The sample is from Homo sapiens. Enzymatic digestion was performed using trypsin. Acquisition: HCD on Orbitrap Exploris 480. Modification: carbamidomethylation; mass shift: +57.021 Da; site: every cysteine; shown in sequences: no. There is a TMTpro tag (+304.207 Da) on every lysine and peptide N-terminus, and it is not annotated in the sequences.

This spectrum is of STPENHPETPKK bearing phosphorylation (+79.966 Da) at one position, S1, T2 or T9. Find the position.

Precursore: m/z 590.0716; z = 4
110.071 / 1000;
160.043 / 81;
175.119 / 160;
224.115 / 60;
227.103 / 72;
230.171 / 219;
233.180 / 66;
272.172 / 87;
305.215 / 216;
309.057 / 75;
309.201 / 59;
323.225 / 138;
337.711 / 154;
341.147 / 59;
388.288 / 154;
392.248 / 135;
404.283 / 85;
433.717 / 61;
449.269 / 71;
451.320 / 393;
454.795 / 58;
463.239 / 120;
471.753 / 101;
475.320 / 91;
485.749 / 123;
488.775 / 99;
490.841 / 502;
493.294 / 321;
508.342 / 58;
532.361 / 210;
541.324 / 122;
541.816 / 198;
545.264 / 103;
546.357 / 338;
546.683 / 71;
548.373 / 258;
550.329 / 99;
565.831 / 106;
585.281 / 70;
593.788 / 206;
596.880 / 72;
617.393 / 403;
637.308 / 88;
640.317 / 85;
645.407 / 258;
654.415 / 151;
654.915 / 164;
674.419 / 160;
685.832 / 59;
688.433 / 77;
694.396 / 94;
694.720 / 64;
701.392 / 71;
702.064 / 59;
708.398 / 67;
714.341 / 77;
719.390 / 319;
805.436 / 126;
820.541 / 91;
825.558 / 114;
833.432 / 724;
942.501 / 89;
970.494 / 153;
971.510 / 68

Result: site T9, STPENHPET(+79.97)PKK. b2 at 493.294, b4 at 719.390 and b5 at 833.432 can be explained by T9 but not by T2. T9 accounts for b2 at 493.294, b4 at 719.390 and b5 at 833.432, which S1 cannot do.

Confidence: almost certain, 99%
Fragment ions: 451.320: y1, 490.841: y3²⁺, 694.396: y6²⁺, 392.248: b1, 493.294: b2, 719.390: b4, 833.432: b5, 970.494: b6, 485.749: b6²⁺, 532.361: y4-H3PO4²⁺, 596.880: y5-H3PO4²⁺, 645.407: y6-H3PO4²⁺, 640.317: b9-H3PO4²⁺, 805.436: a5, 942.501: a6, 227.103: int(PE), 341.147: int(PEN), 110.071: imm H, 305.215: intact tag